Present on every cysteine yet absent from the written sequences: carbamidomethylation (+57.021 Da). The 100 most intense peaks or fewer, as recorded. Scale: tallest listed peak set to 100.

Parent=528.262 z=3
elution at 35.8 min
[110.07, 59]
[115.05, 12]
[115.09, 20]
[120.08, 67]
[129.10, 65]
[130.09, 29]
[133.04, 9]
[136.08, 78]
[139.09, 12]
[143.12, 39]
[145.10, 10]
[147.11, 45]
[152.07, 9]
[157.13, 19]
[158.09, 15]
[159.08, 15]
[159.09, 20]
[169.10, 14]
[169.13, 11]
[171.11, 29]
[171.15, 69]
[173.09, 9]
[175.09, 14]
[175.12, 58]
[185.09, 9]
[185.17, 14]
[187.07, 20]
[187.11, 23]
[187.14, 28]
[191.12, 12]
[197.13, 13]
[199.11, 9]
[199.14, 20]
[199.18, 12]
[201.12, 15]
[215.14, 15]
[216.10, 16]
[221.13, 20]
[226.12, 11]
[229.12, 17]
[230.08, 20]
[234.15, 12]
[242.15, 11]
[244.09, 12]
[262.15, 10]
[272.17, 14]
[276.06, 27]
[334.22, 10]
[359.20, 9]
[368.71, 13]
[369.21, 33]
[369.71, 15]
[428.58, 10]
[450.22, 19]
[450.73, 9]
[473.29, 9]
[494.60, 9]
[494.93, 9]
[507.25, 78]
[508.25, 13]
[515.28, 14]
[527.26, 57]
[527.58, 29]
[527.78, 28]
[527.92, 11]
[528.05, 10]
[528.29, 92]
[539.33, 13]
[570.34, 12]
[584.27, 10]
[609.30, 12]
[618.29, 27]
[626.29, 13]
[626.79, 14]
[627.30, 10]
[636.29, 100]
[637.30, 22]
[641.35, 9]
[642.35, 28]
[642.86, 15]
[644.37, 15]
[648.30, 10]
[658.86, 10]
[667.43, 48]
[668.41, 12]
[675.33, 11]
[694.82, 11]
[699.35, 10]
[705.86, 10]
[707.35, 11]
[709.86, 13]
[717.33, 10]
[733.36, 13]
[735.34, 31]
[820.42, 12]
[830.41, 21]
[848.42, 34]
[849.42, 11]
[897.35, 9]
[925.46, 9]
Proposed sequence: DAFKADSLVEGTSSR (prob. 99%)
PTMs: none | Backbone bonds with an ion: 9 of 14 | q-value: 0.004 | Measured neutral mass: 1581.764 Da | Residues the ladder does not order: D1-A2, F3-D6, T12-S13
Peak identities:
y6	636.29
y5	507.25
imm F	120.08
y1	175.12
b8	848.42
b7	735.34
y6-H2O	618.29
y6 M+1	637.30
b8-H2O	830.41
b2	187.07
y4	450.22
y1-NH3	158.09
a2	159.08
a8	820.42
b8 M+1	849.42
b7-H2O	717.33
y2	262.15
b6	648.30

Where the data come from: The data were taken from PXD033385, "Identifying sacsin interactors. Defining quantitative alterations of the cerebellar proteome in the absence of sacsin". The study covers Homo sapiens and Mus musculus. The sample: strain: C57BL/6; material: cerebellum; genotype: wild type; extract: whole tissue lysate (8 M urea); method: Orbitrap Exploris 480. The sample was digested using trypsin. Dissociation method: HCD.